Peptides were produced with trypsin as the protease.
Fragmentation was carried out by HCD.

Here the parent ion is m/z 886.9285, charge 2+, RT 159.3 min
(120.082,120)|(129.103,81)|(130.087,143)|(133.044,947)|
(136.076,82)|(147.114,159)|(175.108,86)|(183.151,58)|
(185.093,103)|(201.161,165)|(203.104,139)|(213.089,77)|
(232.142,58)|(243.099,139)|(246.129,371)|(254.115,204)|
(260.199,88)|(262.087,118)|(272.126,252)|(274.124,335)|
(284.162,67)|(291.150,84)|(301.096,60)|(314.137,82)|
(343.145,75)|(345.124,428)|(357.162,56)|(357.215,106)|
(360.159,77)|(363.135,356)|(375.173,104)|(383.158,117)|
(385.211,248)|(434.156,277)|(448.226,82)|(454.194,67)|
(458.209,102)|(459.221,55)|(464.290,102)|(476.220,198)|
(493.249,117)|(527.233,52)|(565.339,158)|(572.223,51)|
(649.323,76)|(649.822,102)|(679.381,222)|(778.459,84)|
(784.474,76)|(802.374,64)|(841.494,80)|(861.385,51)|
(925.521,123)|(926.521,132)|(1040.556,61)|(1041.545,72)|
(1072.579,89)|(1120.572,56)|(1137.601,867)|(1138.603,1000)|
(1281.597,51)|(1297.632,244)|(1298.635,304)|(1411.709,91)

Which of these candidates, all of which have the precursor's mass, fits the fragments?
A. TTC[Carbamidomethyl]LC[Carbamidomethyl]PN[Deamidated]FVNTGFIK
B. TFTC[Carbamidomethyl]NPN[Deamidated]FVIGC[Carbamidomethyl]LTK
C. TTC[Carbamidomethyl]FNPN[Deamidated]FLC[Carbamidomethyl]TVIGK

The peptide is TTC[Carbamidomethyl]LC[Carbamidomethyl]PN[Deamidated]FVNTGFIK (A).

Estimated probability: 99%
Marked peaks: y10 M+1 at 1138.603, Imm-C(cam) at 133.044, y10 at 1137.601, b3-H2O at 345.124, b3 at 363.135, y11 M+1 at 1298.635, C[Carbamidomethyl]LC[Carbamidomethyl] internal at 434.156, y11 at 1297.632, y6 at 679.381, b4 at 476.220, y1 at 147.114, y5 at 565.339, y1-NH3 at 130.087, b2 at 203.104, y8 M+1 at 926.521, y8 at 925.521, Imm-F at 120.082, TC[Carbamidomethyl]L internal at 375.173, b2-H2O at 185.093, y4 at 464.290, b4-H2O at 458.209, y11^2+ M+1 at 649.822, y2 at 260.199, a2 at 175.108, y7 at 778.459, a4 at 448.226, y1-H2O at 129.103, PN[Deamidated]F internal at 360.159, y11^2+ at 649.323, y9 at 1040.556, TC[Carbamidomethyl]L-H2O internal at 357.162, y10-NH3 at 1120.572